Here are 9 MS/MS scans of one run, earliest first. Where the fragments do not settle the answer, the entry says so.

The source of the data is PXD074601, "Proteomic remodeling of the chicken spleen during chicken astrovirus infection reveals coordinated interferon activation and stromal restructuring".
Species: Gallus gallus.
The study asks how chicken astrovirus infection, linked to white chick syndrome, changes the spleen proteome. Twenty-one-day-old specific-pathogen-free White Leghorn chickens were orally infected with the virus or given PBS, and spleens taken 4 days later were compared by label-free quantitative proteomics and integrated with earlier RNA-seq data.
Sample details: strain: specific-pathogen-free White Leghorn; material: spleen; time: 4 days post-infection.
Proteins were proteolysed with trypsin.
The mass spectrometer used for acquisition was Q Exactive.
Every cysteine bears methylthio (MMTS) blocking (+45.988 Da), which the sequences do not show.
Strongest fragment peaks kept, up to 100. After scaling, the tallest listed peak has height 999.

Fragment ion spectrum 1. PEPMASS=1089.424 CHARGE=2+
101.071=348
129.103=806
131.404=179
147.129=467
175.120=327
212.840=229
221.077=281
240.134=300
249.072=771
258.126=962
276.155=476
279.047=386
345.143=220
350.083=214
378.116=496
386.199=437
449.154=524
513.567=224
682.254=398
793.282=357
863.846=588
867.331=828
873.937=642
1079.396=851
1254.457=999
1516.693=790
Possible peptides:
1. VCEASQEKEEEGGACEQEK selected as M+3 (confidence 0.90)
Identified fragments: 276.155 y2+; 682.254 y5+; 867.331 y8+; 1254.457 y11+; 863.846 y15++; 249.072 b2+; 378.116 b3+; 449.154 b4+; 793.282 b7+; 129.103 y1-H2O+; 386.199 y3-H2O+; 221.077 a2+; 1079.396 p-NH3++; 279.047 int(CE); 350.083 int(CEA); 101.071 imm(Q)

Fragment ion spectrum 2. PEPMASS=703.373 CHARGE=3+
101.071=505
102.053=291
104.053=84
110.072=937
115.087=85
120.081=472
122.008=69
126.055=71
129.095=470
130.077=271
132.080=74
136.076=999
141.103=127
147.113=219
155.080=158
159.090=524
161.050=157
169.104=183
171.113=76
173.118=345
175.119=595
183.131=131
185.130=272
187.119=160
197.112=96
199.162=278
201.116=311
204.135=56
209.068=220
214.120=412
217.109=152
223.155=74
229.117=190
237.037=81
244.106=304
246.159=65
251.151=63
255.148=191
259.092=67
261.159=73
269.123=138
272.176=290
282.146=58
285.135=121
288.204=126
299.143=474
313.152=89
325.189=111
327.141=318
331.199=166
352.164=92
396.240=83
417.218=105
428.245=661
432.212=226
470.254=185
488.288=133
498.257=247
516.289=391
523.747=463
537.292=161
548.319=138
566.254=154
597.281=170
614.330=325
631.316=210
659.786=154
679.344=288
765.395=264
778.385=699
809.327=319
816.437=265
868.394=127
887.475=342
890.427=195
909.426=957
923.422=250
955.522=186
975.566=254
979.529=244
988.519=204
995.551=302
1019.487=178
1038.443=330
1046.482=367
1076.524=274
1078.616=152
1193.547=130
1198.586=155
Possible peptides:
1. LEGHELPNELPSHLLPPSK selected as M+1 (confidence 0.60)
2. LEGHELPN(+0.98)ELPSHLLPPSK (confidence 0.15)
Deamidation and a 13C precursor both add about 1 Da.
Identified fragments for the leading candidate: 147.113 y1+; 331.199 y3+; 428.245 y4+; 396.240 y7++; 975.566 y9+; 488.288 y9++; 566.254 b5+; 679.344 b6+; 890.427 b8+; 1019.487 b9+; 988.519 y18-H2O++; 282.146 b3-H2O+; 110.072 imm(H)

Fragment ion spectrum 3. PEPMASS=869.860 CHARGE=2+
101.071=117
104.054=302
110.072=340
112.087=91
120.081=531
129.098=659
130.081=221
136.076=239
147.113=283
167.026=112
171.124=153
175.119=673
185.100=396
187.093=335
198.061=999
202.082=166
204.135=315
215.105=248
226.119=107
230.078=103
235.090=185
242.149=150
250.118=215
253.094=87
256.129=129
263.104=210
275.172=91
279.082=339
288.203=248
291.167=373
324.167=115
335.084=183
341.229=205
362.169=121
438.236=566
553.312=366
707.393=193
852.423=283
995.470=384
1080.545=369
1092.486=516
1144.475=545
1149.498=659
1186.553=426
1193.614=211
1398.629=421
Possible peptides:
1. MM(+15.99)SNLCSQQDVFSGK selected as M+2 (confidence 0.50)
2. M(+15.99)MSNLCSQQDVFSGK selected as M+2 (confidence 0.45)
These differ only in where the modification sits.
Identified fragments for the leading candidate: 147.113 y1+; 204.135 y2+; 291.167 y3+; 438.236 y4+; 1144.475 y10+; 279.082 b2+; 362.169 int(DVF); 101.071 imm(Q); 104.054 imm(M); 120.081 imm(F)

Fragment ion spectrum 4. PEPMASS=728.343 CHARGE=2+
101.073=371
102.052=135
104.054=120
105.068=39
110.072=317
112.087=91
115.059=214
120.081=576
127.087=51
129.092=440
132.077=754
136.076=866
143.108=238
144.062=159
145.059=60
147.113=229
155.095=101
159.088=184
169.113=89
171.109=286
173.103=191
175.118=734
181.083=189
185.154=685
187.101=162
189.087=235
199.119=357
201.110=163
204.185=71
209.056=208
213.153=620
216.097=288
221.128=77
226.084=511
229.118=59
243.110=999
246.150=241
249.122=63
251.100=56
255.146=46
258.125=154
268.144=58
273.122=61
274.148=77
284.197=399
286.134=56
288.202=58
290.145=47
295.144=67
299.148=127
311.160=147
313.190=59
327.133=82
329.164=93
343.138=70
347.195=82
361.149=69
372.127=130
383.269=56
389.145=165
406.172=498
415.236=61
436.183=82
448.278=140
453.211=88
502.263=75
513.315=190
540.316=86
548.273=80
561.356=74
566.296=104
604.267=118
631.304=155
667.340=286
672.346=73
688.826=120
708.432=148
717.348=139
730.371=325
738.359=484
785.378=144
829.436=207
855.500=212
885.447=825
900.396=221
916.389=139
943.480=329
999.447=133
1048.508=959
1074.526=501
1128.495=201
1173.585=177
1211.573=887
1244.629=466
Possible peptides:
1. NQYYFATLYDR selected as M+2 (confidence 0.99)
Identified fragments: 175.118 y1+; 290.145 y2+; 453.211 y3+; 566.296 y4+; 667.340 y5+; 885.447 y7+; 1048.508 y8+; 1211.573 y9+; 243.110 b2+; 406.172 b3+; 273.122 y2-NH3+; 436.183 y3-NH3+; 226.084 b2-NH3+; 389.145 b3-NH3+; 112.087 imm(R-NH3); 120.081 imm(F); 136.076 imm(Y)

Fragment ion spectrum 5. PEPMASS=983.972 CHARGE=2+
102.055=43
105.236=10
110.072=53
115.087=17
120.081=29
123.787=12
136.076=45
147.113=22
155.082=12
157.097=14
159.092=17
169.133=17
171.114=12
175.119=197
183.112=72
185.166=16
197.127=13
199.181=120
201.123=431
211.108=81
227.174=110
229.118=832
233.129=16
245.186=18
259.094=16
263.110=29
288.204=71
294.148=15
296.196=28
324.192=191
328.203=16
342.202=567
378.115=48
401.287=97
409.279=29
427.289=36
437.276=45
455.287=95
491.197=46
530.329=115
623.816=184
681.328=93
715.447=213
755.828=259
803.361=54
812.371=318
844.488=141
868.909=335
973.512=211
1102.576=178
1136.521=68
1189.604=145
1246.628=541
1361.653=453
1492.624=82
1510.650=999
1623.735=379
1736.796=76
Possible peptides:
1. EVLLCDGSEEEGKELLR selected as M+2 (confidence 0.99)
Identified fragments: 175.119 y1+; 288.204 y2+; 401.287 y3+; 530.329 y4+; 715.447 y6+; 844.488 y7+; 1102.576 y9+; 1189.604 y10+; 1246.628 y11+; 623.816 y11++; 1361.653 y12+; 681.328 y12++; 1510.650 y13+; 755.828 y13++; 1623.735 y14+; 812.371 y14++; 868.909 y15++; 229.118 b2+; 342.202 b3+; 455.287 b4+; 803.361 y14-H2O++; 211.108 b2-H2O+; 324.192 b3-H2O+; 437.276 b4-H2O+; 102.055 a1+; 201.123 a2+; 427.289 a4+; 199.181 int(LL-CO); 227.174 int(LL); 259.094 int(EE); 378.115 int(LCD); 491.197 int(LLCD)

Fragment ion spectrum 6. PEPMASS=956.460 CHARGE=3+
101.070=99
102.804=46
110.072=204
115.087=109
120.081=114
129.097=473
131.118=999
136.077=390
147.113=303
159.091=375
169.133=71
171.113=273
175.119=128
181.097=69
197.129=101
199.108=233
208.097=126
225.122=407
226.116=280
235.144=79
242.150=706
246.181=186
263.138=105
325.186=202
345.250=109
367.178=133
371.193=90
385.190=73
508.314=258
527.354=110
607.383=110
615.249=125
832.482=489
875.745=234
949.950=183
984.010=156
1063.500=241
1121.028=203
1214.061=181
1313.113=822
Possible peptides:
1. LQPTWNDLGDKYN(+0.98)NMENPQVYVVK selected as M+1 (confidence 0.30)
2. LQPTWNDLGDKYNNMEN(+0.98)PQVYVVK selected as M+1 (confidence 0.30)
3. LQPTWNDLGDKYNN(+0.98)MENPQVYVVK selected as M+1 (confidence 0.25)
Identified fragments for the leading candidate: 147.113 y1+; 246.181 y2+; 345.250 y3+; 508.314 y4+; 607.383 y5+; 832.482 y7+; 949.950 y16++; 1121.028 y19++; 1214.061 y20++; 1313.113 y22++; 875.745 y22+++; 242.150 b2+; 225.122 b2-NH3+; 171.113 int(LG); 181.097 int(PT-H2O); 199.108 int(PT); 226.116 int(QP); 235.144 int(VY-CO); 263.138 int(VY); 325.186 int(PQV); 367.178 int(PTW-H2O); 385.190 int(PTW); 101.070 imm(Q); 136.077 imm(Y); 159.091 imm(W)

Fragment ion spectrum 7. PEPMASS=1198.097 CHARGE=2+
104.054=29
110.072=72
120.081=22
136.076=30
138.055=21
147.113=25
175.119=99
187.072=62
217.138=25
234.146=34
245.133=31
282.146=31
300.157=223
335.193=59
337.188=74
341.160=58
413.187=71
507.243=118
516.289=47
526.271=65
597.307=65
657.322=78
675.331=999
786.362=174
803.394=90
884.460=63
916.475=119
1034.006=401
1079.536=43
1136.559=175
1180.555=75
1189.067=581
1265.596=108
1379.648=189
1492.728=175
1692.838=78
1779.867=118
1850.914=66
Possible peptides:
1. EGLMLASSLLNEGYLQPAGDTSK selected as M+1 (confidence 0.99)
Identified fragments: 147.113 y1+; 234.146 y2+; 335.193 y3+; 507.243 y5+; 675.331 y7+; 803.394 y8+; 916.475 y9+; 1079.536 y10+; 1136.559 y11+; 1265.596 y12+; 1379.648 y13+; 1492.728 y14+; 1692.838 y16+; 1779.867 y17+; 1850.914 y18+; 187.072 b2+; 300.157 b3+; 657.322 y7-H2O+; 786.362 y8-NH3+; 282.146 b3-H2O+; 413.187 b4-H2O+; 526.271 b5-H2O+; 597.307 b6-H2O+; 884.460 b9-H2O+; 217.138 int(LM-CO); 245.133 int(LM); 104.054 imm(M); 136.076 imm(Y)

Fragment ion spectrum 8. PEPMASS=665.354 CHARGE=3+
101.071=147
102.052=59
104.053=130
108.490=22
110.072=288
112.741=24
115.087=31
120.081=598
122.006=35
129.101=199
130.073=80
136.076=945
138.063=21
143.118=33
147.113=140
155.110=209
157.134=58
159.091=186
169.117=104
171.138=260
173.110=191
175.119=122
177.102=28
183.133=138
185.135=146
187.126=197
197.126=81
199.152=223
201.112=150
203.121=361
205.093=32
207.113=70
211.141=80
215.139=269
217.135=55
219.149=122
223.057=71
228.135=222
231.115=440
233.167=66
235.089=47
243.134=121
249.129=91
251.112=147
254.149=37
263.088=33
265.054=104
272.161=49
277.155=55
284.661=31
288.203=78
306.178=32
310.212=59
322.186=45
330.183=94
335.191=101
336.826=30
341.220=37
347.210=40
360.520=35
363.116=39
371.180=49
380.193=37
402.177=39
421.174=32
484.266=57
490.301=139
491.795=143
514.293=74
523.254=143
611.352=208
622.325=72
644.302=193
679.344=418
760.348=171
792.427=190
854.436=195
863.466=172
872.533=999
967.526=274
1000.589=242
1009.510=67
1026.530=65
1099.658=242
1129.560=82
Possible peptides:
1. YTHLEPILYALGVGMSTK selected as M+1 (confidence 0.99)
Identified fragments: 147.113 y1+; 335.191 y3+; 523.254 y5+; 622.325 y6+; 679.344 y7+; 792.427 y8+; 863.466 y9+; 1026.530 y10+; 402.177 b3+; 644.302 b5+; 371.180 b6++; 854.436 b7+; 967.526 b8+; 484.266 b8++; 129.101 y1-H2O+; 1009.510 y10-NH3+; 249.129 b4-H2O++; 341.220 int(ALGV); 380.193 int(HLE); 104.053 imm(M); 110.072 imm(H); 136.076 imm(Y)

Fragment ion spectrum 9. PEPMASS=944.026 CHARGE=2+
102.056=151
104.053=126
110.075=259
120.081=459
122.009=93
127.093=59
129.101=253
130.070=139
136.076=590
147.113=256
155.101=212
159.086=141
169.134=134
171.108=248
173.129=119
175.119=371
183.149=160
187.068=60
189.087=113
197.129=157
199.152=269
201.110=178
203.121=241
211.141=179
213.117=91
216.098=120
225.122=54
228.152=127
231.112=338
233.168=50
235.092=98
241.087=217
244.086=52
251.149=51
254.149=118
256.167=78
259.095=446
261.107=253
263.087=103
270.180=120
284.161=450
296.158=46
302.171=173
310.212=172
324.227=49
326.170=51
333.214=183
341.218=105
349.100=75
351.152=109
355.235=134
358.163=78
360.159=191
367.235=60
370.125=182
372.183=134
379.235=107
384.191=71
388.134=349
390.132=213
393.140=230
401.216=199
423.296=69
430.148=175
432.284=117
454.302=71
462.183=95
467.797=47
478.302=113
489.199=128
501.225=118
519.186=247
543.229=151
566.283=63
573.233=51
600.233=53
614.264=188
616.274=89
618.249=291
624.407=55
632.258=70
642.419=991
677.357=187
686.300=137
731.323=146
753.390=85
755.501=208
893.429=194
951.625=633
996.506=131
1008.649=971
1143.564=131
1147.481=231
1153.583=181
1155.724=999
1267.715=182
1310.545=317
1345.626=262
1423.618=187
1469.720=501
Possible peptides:
1. VMEEEIFGPVLPIVSVK selected as M+1 (confidence 0.99)
Identified fragments: 147.113 y1+; 333.214 y3+; 432.284 y4+; 642.419 y6+; 755.501 y7+; 951.625 y9+; 1008.649 y10+; 1155.724 y11+; 231.112 b2+; 360.159 b3+; 489.199 b4+; 618.249 b5+; 731.323 b6+; 129.101 y1-H2O+; 624.407 y6-H2O+; 467.797 y9-NH3++; 600.233 b5-H2O+; 203.121 a2+; 254.149 int(GPV); 310.212 int(PVL); 324.227 int(LPI); 367.235 int(GPVL); 370.125 int(EEE-H2O); 388.134 int(EEE); 390.132 int(MEE); 401.216 int(FGPV); 423.296 int(VLPI); 102.056 imm(E); 104.053 imm(M); 120.081 imm(F)